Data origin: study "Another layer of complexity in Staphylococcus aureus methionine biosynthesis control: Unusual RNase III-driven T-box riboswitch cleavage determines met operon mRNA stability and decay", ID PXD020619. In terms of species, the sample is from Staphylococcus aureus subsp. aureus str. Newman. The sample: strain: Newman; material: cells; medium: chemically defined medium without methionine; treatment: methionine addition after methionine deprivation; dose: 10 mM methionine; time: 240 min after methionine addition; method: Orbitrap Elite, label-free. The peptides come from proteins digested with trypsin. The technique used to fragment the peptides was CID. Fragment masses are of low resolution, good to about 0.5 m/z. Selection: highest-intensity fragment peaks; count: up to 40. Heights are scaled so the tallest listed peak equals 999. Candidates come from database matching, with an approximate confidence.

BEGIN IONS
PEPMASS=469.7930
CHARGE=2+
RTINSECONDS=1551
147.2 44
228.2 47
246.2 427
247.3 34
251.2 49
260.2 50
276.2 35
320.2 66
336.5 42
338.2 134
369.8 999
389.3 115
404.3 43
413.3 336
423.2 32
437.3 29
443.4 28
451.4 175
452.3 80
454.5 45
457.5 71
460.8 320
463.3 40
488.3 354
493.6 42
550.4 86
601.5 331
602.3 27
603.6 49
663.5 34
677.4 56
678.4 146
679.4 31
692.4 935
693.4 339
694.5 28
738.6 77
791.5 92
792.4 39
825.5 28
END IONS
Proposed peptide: ISHLVLTR
P(correct): 50%
Other possibilities: ISHIVLTR - 50%
Precursor neutral mass: 937.571 Da
Peak labels (first sequence):
- y2, 276.2
- b3-18, 320.2
- b3, 338.2
- y6^2, 369.8
- y3, 389.3
- y7^2, 413.3
- b4, 451.4
- precursor-18^2, 460.8
- y4, 488.3
- b5, 550.4
- y5, 601.5
- y5 M+1, 602.3
- b6, 663.5
- y6, 738.6
- y7, 825.5